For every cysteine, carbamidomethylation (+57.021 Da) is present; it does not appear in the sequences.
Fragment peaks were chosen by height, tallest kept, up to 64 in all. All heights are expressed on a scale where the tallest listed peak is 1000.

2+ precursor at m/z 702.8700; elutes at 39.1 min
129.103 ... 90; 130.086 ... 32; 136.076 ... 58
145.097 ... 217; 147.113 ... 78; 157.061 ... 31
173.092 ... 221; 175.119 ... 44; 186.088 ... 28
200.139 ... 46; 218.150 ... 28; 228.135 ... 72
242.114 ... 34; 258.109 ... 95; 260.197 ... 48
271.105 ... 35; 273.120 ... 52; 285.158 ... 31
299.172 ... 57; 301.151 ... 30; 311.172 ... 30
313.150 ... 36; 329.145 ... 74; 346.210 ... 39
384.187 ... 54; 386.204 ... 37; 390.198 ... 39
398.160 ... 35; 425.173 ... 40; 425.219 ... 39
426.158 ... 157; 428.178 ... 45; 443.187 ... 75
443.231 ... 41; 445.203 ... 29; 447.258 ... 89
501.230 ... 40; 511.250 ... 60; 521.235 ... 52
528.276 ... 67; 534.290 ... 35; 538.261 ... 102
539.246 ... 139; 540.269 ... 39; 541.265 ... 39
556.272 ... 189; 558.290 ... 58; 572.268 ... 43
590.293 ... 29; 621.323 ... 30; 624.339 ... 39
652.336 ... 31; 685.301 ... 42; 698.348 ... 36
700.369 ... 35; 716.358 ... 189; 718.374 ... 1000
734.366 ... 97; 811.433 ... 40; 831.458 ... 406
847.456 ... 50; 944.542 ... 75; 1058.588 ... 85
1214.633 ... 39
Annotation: -
Leading candidate: no confident match

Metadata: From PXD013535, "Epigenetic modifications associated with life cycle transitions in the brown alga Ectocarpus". organism=Ectocarpus siliculosus. Experimental condition: strain: Ec32; material: histones from isolated nuclei; extract: acid-extracted histones, SDS-PAGE gel band, protease digest. Enzyme: trypsin. Acquired on Q Exactive HF-X with HCD.